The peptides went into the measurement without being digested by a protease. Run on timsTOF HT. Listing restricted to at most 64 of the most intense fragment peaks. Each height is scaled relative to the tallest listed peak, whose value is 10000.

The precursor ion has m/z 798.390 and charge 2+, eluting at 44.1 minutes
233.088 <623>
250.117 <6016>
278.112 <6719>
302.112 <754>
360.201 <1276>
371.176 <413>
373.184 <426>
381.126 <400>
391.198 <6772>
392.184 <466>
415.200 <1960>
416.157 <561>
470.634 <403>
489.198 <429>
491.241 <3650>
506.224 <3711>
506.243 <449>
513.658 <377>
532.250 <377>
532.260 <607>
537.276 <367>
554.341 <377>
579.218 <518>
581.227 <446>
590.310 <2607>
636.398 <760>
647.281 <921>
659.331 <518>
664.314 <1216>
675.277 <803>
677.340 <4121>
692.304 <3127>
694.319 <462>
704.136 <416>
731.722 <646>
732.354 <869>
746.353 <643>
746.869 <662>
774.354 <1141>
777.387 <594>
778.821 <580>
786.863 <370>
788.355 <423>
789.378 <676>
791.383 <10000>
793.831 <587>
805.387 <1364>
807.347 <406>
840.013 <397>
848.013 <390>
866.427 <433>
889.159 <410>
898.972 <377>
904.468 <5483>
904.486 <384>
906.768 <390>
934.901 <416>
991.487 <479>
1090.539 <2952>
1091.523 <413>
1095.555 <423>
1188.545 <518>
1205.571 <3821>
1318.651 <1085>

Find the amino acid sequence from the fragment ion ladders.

The precursor at m/z 798.390 with charge 2+ has a neutral mass of 1594.765 Da.

Reading the y ions from the C-terminus, with water plus a proton (19.018) as the start:
y? 360.201: +341.183 = an unread stretch
y? 491.241: +131.040 = M
y? 590.310: +99.069 = V
y? 677.340: +87.030 = S
y? 791.383: +114.043 = N
y? 904.468: +113.085 = L/I
y? 1090.539: +186.071 = W
y? 1205.571: +115.032 = D
y? 1318.651: +113.080 = L/I
Gap between the last y ion and the whole peptide (MH+): 277.12 = a gap that could be N + Y

The b series goes from the N-terminus, and its starting value is a proton (1.007):
b2 278.112: +277.105 = a gap that could be N + Y
b3 391.198: +113.086 = L/I
b4 506.224: +115.026 = D
b5 692.304: +186.080 = W
b6 805.387: +113.083 = L/I

What the steps support is [277.105 Da]LDWLNSVM[341.183 Da]; they leave the rest open. Leu and Ile weigh the same, so both are written L.

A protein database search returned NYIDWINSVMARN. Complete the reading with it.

NY weighs 277.106, for the gap of 277.105.
ARN weighs 341.181, for the gap of 341.183.
Peptide mass: 1594.756 Da (calculated).

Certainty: 0.99
Assigned peaks: a2 at 250.12, b2 at 278.11, internal DW at 302.11, y3 at 360.20, b3-H2O at 373.18, b3 at 391.20, internal YID at 392.18, internal IDW at 415.20, b4-NH3 at 489.20, y4 at 491.24, b4 at 506.22, y5 at 590.31, y6-H2O at 659.33, a5 at 664.31, b5-NH3 at 675.28, y6 at 677.34, b5 at 692.30, b12++ at 732.35, y7-NH3 at 774.35, b6-NH3 at 788.36, prec-H2O++ at 789.38, y7 at 791.38, b6 at 805.39, y8 at 904.47, y9 at 1090.54, y10-NH3 at 1188.55, y10 at 1205.57, y11 at 1318.65